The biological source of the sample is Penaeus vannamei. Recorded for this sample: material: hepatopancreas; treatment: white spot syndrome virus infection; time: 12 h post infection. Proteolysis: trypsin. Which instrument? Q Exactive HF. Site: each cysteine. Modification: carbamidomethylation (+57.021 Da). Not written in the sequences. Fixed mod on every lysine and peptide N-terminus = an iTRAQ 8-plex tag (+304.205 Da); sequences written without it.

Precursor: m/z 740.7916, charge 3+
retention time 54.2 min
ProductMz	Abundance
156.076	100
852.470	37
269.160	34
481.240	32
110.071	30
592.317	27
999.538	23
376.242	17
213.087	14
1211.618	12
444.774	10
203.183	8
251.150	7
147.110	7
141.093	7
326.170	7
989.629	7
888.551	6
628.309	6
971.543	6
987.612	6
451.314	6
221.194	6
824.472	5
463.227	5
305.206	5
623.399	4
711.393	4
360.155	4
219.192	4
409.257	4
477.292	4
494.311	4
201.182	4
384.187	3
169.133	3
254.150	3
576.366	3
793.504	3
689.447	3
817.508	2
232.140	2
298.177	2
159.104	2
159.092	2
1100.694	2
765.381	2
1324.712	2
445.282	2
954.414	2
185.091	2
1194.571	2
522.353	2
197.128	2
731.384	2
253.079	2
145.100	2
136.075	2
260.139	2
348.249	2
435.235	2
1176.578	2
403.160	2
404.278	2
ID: VATIQAVIMPVGITAK 0.90
Modified residues: only the fixed ones
Theoretical neutral mass: 2219.3537 Da
Precursor mass error: -0.3 ppm
Cleavages seen: 12 of 15
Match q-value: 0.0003
Protein: Putative glutamyl-tRNA synthetase, cytoplasmic (C7M84_020511, A0A3R7P5C3)
Precursor neutral mass: 2219.353 Da
Order taken from the database: A2-T3, P10-V11, G12-I13
Fragment matches: 451.31 -> y1, 522.35 -> y2, 623.40 -> y3, 793.50 -> y5, 989.63 -> y7, 404.28 -> b1, 576.37 -> b3, 689.45 -> b4, 817.51 -> b5, 888.55 -> b6, 987.61 -> b7, 1100.69 -> b8